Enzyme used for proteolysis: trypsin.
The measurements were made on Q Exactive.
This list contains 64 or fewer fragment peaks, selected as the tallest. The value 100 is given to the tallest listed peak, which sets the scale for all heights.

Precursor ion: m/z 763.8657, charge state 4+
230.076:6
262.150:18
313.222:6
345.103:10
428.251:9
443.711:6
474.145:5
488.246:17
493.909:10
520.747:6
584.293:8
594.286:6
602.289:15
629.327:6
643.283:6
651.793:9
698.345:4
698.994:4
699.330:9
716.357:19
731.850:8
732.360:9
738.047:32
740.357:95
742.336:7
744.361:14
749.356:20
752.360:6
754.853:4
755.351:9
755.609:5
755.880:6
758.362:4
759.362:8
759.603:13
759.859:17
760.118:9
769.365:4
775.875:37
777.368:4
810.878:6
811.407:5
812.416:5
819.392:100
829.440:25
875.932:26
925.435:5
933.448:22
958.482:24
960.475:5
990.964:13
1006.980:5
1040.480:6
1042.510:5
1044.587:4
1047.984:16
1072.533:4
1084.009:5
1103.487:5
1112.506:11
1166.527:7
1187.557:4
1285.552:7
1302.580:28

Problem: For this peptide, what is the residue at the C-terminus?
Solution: It is arginine (R).

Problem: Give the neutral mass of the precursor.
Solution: 3051.434 Da, which is the difference m/z − 1.00728 multiplied by 4.

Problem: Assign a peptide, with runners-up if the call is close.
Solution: KALDSNSLENDDLSAPGREPGHFNPESR
ID confidence: near certain, 99%

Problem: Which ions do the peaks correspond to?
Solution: 819.392 = y15 2+; 740.357 = y13 2+; 775.875 = y14 2+; 1302.580 = b12; 875.932 = y16 2+; 829.440 = b8; 958.482 = b9; 933.448 = y17 2+; 749.356 = y6; 716.357 = b7; 262.150 = y2; 759.859 = parent-NH3 4+ isotope; 488.246 = y4; 1047.984 = y19 2+; 602.289 = y5; 759.603 = parent-NH3 4+; 990.964 = y18 2+; 1112.506 = y20 2+; 345.103 = int(NDD); 493.909 = y13 3+; 428.251 = b4; 699.330 = b7-NH3; 651.793 = b12 2+; 759.362 = parent-H2O 4+; 731.850 = y13-NH3 2+; 584.293 = y16 3+; 1285.552 = b12-NH3; 810.878 = y15-NH3 2+; 1040.480 = y9; 520.747 = y9 2+; 643.283 = b12-NH3 2+; 313.222 = b3; 443.711 = y7 2+; 594.286 = b11 2+; 230.076 = int(ND); 629.327 = b6; 812.416 = b8-NH3; 1084.009 = b21 2+; 925.435 = y8-H2O; 474.145 = int(ENDD); 1103.487 = y20-H2O 2+; 1006.980 = b19 2+; 1072.533 = b10; 698.994 = y19 3+; 698.345 = b7-H2O; 1187.557 = b11

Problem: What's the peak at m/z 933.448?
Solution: It is y17 2+ at m/z 933.448: the last 17 residues (DLSAPGREPGHFNPESR), charge 2+.

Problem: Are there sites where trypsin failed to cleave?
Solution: 2, C-terminal to K1 and R18.

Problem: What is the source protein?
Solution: Leucine-rich repeat flightless-interacting protein 1 (LRRFIP1, Q32MZ4, Homo sapiens), residues 762 to 789.

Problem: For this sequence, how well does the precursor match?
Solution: Calculation gives m/z 763.8643, hence an error of +1.8 ppm.